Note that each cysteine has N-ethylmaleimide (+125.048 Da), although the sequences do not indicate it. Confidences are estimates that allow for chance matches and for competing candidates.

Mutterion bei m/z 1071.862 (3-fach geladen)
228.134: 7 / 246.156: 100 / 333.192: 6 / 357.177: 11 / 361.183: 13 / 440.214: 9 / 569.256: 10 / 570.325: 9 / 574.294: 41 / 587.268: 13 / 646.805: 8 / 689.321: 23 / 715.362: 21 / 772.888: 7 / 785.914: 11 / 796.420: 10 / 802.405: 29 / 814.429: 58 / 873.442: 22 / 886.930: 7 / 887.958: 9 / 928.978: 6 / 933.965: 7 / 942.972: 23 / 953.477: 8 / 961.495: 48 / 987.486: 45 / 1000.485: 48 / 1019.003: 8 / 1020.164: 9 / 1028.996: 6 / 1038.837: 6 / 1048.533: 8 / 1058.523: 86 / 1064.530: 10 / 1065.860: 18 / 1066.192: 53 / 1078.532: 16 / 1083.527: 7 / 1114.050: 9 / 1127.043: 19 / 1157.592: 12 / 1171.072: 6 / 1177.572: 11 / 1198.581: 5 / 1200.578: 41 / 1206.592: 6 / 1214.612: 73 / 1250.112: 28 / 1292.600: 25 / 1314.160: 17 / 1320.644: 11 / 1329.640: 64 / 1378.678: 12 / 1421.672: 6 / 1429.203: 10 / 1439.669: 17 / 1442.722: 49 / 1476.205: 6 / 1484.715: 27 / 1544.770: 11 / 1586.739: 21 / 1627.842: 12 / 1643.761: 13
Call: VGAETEKVFSEDFFGKLDGVANALDNVDAR
Assignment confidence: almost certain, 99%
Could also be: n/a
PTMs: none
Elemental formula: C141H217N37O49
Share of listed intensity explained: 94%
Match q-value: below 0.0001
Source protein: E1 ubiquitin-activating enzyme (Uba1, Q8T0L3)
Species: Drosophila melanogaster
Residues the ladder does not order: G2-A3, N26-V27, A29-R30
Ions assigned: y(2) at 246.156, y(3) at 361.183, y(5) at 574.294, y(6) at 689.321, y(7) at 802.405, y(8) at 873.442, y(9) at 987.486, y(10) at 1058.523, y(11) at 1157.592, y(12) at 1214.612, y(13) at 1329.640, y(14) at 1442.722, y(15)(2+) at 785.914, y(16) at 1627.842, y(17)(2+) at 887.958, y(19)(2+) at 1019.003, y(20)(2+) at 1083.527, y(21)(2+) at 1127.043, y(22)(2+) at 1200.578, y(23)(2+) at 1250.112, y(24)(2+) at 1314.160, y(25)(2+) at 1378.678, y(26)(2+) at 1429.203, y(29)(3+) at 1038.837, b(3) at 228.134, b(4) at 357.177, b(6) at 587.268, b(7) at 715.362, b(8) at 814.429, b(9) at 961.495, b(10) at 1048.533, b(11) at 1177.572, b(12) at 1292.600, b(12)(2+) at 646.805, b(13) at 1439.669, b(14) at 1586.739, b(15) at 1643.761, b(17)(2+) at 942.972, b(18)(2+) at 1000.485, b(19)(2+) at 1028.996, b(20)(2+) at 1078.532, b(21)(2+) at 1114.050, b(22)(2+) at 1171.072, b(23)(2+) at 1206.592, b(25)(2+) at 1320.644, b(28)(2+) at 1484.715, b(5)-18 at 440.214, b(6)-18 at 569.256, b(8)-18 at 796.420, b(17)-18(2+) at 933.965, b(28)-17(2+) at 1476.205, precursor-18(3+) at 1065.860, precursor-17(3+) at 1066.192, int. FGK at 333.192

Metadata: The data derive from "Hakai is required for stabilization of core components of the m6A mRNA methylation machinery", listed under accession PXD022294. Origin (species): Drosophila melanogaster. Cleavage enzyme: trypsin. Acquisition: HCD on Q Exactive Plus.